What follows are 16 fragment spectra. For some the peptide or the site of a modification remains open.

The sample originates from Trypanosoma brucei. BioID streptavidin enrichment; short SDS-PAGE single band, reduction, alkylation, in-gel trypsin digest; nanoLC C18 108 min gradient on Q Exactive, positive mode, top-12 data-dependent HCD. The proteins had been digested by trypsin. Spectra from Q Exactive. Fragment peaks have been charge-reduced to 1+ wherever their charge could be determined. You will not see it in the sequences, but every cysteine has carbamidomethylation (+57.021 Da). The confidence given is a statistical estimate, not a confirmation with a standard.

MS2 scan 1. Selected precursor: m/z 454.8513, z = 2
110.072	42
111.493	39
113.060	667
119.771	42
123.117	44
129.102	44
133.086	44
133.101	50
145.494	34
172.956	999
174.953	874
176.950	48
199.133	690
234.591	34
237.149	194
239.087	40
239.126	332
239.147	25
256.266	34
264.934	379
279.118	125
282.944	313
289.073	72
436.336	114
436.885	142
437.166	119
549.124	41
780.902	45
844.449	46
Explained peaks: no assignments
Suggested sequence: unassigned

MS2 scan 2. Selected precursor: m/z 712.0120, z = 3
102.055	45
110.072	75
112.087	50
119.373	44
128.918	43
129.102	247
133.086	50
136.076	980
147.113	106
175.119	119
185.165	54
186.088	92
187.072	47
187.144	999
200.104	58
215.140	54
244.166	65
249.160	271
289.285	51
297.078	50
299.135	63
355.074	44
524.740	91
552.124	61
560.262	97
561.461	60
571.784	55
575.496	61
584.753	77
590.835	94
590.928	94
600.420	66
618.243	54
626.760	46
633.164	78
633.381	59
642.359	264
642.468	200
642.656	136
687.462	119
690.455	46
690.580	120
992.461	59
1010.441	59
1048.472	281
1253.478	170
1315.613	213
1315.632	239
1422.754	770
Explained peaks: y1 at 175.119 | y8 at 1048.472 | y8 2+ at 524.740 | y9 2+ at 560.262 | y11 at 1315.632 | b2 at 215.140 | a2 at 187.144 | a3 at 244.166 | int GQ at 186.088 | int QA at 200.104 | int PHDMH at 618.243 | Imm-H at 110.072 | Imm-R-NH3 at 112.087 | Imm-Y at 136.076
Suggested sequence: TIGGYGQAAPVAPHDMHQQR
Match probability: 85%
Bonds covered: 5 of 19
Order not shown by the fragments: T1-I2, G3-A9, P10-V11, P13-Q19

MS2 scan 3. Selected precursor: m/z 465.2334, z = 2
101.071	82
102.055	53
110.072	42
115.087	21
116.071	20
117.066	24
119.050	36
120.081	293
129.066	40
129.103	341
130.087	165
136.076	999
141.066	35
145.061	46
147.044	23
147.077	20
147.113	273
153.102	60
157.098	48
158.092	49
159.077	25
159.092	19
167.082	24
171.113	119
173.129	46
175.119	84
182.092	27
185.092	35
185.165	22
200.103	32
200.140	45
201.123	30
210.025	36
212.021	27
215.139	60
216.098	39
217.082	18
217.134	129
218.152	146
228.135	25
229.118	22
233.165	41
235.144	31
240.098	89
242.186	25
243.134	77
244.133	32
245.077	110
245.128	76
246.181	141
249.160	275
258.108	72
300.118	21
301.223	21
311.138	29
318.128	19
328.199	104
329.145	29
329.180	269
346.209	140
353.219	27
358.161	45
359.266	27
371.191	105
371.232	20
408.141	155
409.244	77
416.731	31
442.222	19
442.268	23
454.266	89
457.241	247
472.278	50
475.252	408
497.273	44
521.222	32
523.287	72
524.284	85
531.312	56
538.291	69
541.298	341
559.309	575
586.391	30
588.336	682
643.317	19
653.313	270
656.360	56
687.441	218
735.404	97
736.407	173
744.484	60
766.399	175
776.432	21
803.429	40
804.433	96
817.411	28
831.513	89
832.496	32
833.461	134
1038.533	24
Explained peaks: y1 at 147.113 | y2 at 246.181 | y3 at 409.244 | y4 at 538.291 | y5 at 653.313 | y6 at 766.399 | b4 at 521.222 | y1-H2O at 129.103 | y1-NH3 at 130.087 | a2 at 249.160 | int LDE at 358.161 | int DEY at 408.141 | Imm-E at 102.055 | Imm-Y at 136.076
Suggested sequence: YLDEYVK
Match probability: 95%
Bonds covered: 6 of 6
Order not shown by the fragments: none

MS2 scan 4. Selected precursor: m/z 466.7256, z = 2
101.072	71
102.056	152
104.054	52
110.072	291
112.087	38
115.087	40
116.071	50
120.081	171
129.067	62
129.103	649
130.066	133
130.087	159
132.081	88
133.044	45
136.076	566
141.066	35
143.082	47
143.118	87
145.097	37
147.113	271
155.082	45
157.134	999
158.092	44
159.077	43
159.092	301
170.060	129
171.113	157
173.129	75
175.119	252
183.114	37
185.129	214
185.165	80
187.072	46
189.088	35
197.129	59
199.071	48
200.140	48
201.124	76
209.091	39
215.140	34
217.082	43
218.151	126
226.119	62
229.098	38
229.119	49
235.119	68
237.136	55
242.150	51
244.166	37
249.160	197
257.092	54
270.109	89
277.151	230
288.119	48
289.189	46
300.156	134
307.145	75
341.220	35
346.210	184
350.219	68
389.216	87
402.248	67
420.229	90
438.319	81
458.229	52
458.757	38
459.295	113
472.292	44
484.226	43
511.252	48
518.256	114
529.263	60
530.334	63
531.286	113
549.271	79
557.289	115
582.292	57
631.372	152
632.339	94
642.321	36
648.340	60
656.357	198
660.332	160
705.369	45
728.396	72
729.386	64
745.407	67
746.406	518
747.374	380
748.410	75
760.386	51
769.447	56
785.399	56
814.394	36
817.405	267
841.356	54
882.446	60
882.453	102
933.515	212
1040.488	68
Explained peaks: no assignments
Suggested sequence: unidentified

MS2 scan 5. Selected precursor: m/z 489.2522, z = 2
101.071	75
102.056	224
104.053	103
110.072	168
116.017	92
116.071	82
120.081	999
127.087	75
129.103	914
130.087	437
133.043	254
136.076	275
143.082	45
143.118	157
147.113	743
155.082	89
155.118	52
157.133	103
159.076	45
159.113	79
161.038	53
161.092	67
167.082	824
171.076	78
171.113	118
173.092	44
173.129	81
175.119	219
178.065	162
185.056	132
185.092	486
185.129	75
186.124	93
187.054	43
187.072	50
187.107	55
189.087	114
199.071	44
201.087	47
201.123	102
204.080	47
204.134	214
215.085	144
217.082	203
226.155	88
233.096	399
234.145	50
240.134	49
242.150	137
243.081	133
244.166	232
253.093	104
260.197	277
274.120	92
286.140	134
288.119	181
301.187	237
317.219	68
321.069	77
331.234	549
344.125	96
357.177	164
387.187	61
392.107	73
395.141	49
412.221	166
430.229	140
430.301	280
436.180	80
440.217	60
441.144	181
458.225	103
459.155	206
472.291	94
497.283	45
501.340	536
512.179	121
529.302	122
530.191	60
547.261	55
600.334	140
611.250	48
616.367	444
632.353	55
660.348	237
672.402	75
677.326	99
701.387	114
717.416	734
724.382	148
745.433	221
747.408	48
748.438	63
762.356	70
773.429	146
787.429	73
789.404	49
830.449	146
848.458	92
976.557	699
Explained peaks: y1 at 147.113 | y2 at 260.197 | y3 at 331.234 | y4 at 430.301 | y5 at 501.340 | y6 at 616.367 | y7 at 717.416 | y8 at 848.458 | y1-H2O at 129.103 | y1-NH3 at 130.087 | y8-H2O at 830.449 | b2-H2O at 243.081 | b3-H2O at 344.125 | b4-H2O at 459.155 | b5-H2O at 530.191 | a1 at 102.056 | a2 at 233.096 | int AVA at 242.150 | int DAV at 286.140 | int TDA at 288.119 | int DAVA at 357.177 | int TDAV at 387.187 | Imm-M at 104.053
Suggested sequence: EMTDAVALK
Match probability: 99%
Bonds covered: 8 of 8
Order not shown by the fragments: none

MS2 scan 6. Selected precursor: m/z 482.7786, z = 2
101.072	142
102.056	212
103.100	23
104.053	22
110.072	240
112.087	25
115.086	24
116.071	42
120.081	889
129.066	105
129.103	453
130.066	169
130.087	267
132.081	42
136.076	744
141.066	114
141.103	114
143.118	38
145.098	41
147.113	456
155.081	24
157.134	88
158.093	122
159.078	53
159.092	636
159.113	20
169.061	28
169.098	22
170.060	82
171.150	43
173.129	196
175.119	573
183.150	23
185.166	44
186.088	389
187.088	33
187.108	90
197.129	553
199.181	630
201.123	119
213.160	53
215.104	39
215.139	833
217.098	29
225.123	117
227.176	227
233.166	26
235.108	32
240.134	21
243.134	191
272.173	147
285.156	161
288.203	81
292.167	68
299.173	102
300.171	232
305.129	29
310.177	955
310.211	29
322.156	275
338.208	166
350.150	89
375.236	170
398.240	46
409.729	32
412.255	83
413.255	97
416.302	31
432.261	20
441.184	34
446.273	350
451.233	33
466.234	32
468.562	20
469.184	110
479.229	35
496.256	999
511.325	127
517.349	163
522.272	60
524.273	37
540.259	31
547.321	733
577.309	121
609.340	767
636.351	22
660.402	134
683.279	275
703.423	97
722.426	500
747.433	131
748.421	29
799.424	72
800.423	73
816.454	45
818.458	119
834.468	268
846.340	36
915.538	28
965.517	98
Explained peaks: y1 at 147.113 | y2 at 310.177 | y3 at 496.256 | y4 at 609.340 | y5 at 722.426 | b2 at 243.134 | y1-H2O at 129.103 | y1-NH3 at 130.087 | y2-H2O at 292.167 | y3-NH3 at 479.229 | b2-H2O at 225.123 | b3-H2O at 338.208 | a1 at 102.056 | a2 at 215.139 | int LLW at 413.255 | Imm-Y at 136.076 | Imm-W at 159.092
Suggested sequence: ELLLWYK
Match probability: 90%
Bonds covered: 5 of 6
Order not shown by the fragments: E1-L2

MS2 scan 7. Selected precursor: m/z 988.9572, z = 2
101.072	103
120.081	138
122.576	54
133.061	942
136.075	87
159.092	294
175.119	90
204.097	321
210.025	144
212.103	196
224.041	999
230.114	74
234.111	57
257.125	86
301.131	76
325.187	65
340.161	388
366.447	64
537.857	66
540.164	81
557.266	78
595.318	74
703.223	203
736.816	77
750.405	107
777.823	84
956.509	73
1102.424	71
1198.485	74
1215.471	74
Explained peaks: no assignments
Suggested sequence: no peptide assigned

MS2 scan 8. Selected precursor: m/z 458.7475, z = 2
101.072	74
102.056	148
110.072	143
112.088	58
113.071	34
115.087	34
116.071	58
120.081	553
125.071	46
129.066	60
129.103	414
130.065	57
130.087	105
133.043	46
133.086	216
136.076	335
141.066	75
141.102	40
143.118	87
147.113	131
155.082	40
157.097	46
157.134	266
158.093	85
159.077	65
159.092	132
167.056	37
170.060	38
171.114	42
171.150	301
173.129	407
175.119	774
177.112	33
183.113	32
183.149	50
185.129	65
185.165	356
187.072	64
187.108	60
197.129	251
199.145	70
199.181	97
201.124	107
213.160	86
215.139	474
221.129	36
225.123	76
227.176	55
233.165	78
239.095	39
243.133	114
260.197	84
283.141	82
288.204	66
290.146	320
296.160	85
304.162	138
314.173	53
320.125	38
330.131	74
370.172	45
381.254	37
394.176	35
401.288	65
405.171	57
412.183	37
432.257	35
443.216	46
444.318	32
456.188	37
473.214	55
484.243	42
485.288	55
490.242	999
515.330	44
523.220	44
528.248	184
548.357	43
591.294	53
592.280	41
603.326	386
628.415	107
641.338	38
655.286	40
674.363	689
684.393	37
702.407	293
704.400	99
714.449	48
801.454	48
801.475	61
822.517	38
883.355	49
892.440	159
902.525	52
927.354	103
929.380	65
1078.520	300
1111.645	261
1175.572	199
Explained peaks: y1 at 175.119 | y2 at 304.162 | y3 at 490.242 | y4 at 603.326 | y5 at 674.363 | b2 at 243.133 | b3 at 314.173 | y1-NH3 at 158.093 | y3-NH3 at 473.214 | b2-H2O at 225.123 | b3-H2O at 296.160 | a1 at 102.056 | a2 at 215.139 | Imm-R-NH3 at 112.088 | Imm-W at 159.092
Suggested sequence: ELAIWER
Match probability: 80%

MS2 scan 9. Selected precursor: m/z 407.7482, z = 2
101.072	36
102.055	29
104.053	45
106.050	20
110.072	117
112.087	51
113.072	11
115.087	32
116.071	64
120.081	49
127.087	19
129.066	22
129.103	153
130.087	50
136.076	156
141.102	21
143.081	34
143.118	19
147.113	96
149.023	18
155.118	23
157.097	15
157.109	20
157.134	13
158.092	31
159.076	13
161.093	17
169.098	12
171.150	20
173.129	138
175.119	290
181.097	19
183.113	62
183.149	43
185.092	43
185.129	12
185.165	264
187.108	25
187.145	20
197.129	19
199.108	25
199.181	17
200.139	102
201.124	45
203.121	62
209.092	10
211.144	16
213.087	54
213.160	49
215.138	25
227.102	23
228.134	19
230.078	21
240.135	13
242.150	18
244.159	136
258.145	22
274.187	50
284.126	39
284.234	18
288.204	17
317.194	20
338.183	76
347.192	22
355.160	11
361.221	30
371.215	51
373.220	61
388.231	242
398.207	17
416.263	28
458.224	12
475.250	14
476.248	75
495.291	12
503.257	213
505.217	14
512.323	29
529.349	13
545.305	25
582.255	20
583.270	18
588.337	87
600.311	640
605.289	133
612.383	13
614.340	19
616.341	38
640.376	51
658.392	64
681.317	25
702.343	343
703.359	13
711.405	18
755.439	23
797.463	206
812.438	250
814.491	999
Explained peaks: y1 at 175.119 | y3 at 317.194 | y4 at 416.263 | y5 at 545.305 | y6 at 658.392 | b6 at 640.376 | y1-H2O at 157.109 | y1-NH3 at 158.092 | a6 at 612.383 | p at 814.491 | Imm-E at 102.055 | Imm-R-NH3 at 112.087
Suggested sequence: RLEVAAR
Match probability: 75%

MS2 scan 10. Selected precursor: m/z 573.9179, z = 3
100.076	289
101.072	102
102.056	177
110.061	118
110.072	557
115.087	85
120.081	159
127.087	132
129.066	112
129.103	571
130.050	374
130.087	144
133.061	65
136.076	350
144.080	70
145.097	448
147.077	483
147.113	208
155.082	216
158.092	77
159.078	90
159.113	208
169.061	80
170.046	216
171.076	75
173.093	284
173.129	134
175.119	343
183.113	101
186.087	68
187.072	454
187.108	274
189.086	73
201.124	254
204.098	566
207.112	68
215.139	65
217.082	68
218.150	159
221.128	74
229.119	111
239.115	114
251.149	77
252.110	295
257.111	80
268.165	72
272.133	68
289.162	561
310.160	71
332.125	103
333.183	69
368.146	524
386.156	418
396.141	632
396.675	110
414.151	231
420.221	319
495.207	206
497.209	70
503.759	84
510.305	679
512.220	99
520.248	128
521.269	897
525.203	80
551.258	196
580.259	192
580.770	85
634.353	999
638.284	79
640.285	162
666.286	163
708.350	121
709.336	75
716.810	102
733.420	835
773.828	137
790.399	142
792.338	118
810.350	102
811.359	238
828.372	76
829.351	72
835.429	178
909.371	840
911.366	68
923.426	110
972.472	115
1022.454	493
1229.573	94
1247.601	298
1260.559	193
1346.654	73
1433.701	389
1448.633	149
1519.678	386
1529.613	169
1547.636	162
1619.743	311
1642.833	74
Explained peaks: no assignments
Suggested sequence: no peptide assigned

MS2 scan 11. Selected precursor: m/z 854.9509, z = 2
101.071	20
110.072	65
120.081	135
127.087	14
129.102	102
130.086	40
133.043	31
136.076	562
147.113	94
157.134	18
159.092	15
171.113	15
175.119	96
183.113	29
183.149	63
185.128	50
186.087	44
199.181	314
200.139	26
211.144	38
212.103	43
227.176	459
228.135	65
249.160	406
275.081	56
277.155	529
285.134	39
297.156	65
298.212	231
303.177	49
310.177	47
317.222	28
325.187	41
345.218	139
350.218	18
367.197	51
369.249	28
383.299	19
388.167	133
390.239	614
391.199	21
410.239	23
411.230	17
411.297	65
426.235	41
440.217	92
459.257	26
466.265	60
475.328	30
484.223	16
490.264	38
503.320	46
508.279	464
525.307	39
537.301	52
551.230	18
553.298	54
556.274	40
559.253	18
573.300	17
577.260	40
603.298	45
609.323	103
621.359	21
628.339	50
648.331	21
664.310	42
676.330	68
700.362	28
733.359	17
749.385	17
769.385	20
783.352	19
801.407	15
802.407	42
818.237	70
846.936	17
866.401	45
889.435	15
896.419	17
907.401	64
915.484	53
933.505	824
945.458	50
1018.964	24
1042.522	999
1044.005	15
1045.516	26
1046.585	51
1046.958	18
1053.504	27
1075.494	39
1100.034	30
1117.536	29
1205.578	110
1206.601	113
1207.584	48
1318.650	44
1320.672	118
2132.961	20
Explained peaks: no assignments
Suggested sequence: unassigned

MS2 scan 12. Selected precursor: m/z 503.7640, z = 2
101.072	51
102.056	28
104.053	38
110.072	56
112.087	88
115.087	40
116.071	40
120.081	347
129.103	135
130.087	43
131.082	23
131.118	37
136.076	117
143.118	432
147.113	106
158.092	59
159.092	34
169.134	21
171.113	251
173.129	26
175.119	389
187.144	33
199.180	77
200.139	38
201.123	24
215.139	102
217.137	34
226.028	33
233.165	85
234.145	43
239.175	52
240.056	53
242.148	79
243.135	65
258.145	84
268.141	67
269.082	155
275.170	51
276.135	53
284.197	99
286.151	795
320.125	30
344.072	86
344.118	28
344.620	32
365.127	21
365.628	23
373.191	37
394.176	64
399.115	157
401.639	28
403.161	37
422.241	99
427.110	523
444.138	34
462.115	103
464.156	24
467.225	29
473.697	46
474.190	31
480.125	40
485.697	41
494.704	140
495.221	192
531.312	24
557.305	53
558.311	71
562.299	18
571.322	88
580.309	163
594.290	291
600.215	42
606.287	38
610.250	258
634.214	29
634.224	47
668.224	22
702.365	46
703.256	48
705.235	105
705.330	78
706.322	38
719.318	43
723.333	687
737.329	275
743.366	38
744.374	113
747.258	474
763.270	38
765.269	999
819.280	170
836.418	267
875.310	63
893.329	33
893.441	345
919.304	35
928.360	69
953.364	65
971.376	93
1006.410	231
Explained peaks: y1 at 147.113 | y2 at 234.145 | y3 at 394.176 | y4 at 495.221 | y5 at 610.250 | y6 at 723.333 | y7 at 836.418 | y8 at 893.441 | b2 at 171.113 | b3 at 284.197 | y1-H2O at 129.103 | y1-NH3 at 130.087 | y6-H2O at 705.330 | a2 at 143.118
Suggested sequence: IGLLDTCSK
Match probability: 99%
Bonds covered: 8 of 8
Order not shown by the fragments: none

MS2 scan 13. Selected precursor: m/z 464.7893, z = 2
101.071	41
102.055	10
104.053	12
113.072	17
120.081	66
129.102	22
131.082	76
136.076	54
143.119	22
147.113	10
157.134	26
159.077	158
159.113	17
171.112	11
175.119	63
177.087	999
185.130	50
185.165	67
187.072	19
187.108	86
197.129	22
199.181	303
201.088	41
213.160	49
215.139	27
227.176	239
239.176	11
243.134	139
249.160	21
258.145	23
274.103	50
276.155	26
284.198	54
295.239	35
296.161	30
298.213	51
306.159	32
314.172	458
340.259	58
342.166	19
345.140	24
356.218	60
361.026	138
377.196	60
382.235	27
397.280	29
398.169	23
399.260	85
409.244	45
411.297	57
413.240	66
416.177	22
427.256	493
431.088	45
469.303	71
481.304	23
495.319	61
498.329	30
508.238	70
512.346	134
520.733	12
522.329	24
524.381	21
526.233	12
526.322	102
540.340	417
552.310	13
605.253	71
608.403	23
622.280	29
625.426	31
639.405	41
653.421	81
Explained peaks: y2 at 177.087 | y3 at 276.155 | b2 at 227.176 | b3 at 340.259 | b4 at 469.303 | b5 at 540.340 | b6 at 653.421 | y2-H2O at 159.077 | y3-H2O at 258.145 | b5-H2O at 522.329 | a2 at 199.181 | a5 at 512.346 | a6 at 625.426 | int AL-CO at 157.134 | int VS-CO at 159.113 | int AL at 185.130 | int LV-CO at 185.165 | int VS at 187.108 | int EA at 201.088 | int LV at 213.160 | int LE-CO at 215.139 | int LE at 243.134 | int ALV at 284.198 | int LEA-H2O at 296.161 | int LEA at 314.172 | int ILE at 356.218 | int EALV at 413.240 | int ILEA at 427.256 | Imm-E at 102.055
Suggested sequence: IILEALVSA
Match probability: 85%
Bonds covered: 6 of 8
Order not shown by the fragments: S8-A9

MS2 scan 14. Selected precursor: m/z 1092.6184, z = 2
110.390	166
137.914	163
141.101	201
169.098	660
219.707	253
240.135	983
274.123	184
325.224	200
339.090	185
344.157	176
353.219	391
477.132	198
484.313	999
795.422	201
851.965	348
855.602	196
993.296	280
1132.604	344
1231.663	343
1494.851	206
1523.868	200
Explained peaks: no assignments
Suggested sequence: unidentified

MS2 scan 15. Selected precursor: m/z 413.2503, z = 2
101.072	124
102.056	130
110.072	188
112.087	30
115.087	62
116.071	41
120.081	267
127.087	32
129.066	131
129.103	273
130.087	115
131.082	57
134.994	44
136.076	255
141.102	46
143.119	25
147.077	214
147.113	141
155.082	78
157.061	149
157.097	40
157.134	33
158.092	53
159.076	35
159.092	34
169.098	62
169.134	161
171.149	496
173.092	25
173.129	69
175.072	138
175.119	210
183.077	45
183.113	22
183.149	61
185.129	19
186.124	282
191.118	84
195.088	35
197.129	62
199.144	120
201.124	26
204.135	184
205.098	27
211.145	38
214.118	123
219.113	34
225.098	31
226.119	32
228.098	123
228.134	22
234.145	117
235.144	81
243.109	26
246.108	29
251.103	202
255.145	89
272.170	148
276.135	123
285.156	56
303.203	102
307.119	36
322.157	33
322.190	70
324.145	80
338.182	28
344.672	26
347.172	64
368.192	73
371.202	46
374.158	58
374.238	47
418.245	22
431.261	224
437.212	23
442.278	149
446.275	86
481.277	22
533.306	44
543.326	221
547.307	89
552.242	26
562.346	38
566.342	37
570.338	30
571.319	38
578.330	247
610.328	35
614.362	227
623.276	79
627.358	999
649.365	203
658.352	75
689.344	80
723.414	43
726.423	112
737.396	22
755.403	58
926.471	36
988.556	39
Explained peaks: y1 at 175.119 | y2 at 272.170 | y4 at 442.278 | y5 at 570.338 | y6 at 627.358 | y7 at 726.423 | b2 at 199.144 | y1-NH3 at 158.092 | y2-NH3 at 255.145 | y6-NH3 at 610.328 | a2 at 171.149 | int GQG at 243.109 | int VGQ at 285.156 | Imm-Q at 101.072 | Imm-R-NH3 at 112.087
Suggested sequence: VVGQGLPR
Match probability: 95%
Bonds covered: 6 of 7
Order not shown by the fragments: G5-L6

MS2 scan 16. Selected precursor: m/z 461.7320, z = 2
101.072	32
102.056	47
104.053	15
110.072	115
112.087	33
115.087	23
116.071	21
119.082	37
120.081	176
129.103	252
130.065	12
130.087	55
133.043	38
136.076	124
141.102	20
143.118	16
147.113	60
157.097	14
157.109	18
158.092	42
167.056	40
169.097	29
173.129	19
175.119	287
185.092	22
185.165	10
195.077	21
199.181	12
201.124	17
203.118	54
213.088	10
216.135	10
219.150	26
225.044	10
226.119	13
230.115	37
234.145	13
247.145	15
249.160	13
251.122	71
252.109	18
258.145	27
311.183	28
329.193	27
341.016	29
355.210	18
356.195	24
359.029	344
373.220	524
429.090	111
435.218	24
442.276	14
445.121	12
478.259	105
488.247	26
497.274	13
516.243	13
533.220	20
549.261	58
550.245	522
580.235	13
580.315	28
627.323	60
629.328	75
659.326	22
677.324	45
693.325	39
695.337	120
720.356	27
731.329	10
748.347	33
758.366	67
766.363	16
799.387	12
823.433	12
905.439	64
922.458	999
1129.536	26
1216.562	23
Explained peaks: no assignments
Suggested sequence: no reliable match